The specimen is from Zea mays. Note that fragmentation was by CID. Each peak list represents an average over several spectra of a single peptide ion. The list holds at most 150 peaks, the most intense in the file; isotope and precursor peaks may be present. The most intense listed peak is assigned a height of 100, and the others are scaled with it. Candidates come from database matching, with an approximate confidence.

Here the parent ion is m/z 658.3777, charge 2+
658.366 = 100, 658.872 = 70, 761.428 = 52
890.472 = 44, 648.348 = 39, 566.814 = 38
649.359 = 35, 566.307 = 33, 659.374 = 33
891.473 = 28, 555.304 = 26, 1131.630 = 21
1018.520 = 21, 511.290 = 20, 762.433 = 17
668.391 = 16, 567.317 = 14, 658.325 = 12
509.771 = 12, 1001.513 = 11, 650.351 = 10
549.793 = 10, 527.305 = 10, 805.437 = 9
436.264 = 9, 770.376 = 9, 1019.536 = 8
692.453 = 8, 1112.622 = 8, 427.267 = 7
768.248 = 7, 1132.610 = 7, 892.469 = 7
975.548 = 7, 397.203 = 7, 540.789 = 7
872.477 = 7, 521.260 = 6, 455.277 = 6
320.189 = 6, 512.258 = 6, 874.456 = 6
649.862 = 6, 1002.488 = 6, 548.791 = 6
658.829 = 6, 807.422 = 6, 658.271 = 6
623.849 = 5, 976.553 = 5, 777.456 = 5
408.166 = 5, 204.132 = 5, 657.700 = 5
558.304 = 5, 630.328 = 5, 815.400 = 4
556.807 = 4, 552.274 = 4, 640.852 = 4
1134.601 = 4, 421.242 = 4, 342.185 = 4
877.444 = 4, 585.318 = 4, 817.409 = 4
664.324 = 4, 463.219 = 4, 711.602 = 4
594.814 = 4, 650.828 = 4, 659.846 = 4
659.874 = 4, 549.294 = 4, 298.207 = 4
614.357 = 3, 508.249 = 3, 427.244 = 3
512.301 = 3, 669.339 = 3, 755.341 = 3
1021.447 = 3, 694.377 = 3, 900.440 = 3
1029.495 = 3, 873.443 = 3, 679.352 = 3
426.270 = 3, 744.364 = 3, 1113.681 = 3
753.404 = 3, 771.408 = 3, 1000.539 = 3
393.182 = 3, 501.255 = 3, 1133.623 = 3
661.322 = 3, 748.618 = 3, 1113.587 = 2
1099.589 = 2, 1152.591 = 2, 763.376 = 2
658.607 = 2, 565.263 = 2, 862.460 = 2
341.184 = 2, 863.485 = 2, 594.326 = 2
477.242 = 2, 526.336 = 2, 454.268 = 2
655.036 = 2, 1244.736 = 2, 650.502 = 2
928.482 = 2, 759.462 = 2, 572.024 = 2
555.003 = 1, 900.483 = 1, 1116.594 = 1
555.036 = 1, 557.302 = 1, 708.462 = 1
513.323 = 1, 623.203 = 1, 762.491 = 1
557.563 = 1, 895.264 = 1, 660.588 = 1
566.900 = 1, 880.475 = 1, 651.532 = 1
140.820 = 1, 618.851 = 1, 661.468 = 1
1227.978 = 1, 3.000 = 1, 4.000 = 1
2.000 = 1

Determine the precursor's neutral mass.
Taking the proton mass 1.00728 off the m/z and then multiplying by 2 gives 1314.741 Da.

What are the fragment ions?
y2 +GK 204.132 | y3 +H 341.184 | y4 +L 454.268 | y5 +G 511.290 | y6 +H 648.348 | y7 +I 761.428 | y8 +E 890.472 | y9 +Q 1018.520 | y9^2+ 509.771 | y10 +L 1131.630 | y10^2+ 566.307 | b3 +ALL 298.207 | b4 +Q 426.270 | b5 +E 555.304 | b6 +I 668.391 | b7 +H 805.437 | b8 +G 862.460 | b9 +L 975.548 | b10 +H 1112.622 | b10^2+ 556.807 | b11^2+ +G 585.318 | y4-18 436.264 | y8-18 872.477 | y8-17 873.443 | y9-18 1000.539 | y9-17 1001.513 | y9-17^2+ 501.255 | y10-18 1113.587 | b11-17 1152.591 | a5 527.305 | a7 777.456 | precursor^2+ 658.366 | internal QEIH 508.249 | y5 isotope 512.301 | b10^2+ isotope 557.302 | y10^2+ isotope 566.814 | y10^2+ 2nd isotope 567.317 | precursor^2+ isotope 658.872 | precursor^2+ 2nd isotope 659.374 | precursor^2+ 3rd isotope 659.874 | y7 isotope 762.433 | y8 isotope 891.473 | y8 2nd isotope 892.469 | b9 isotope 976.553 | y9 isotope 1019.536

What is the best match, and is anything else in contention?
ALLQEIHGLHGK
Confidence: 99%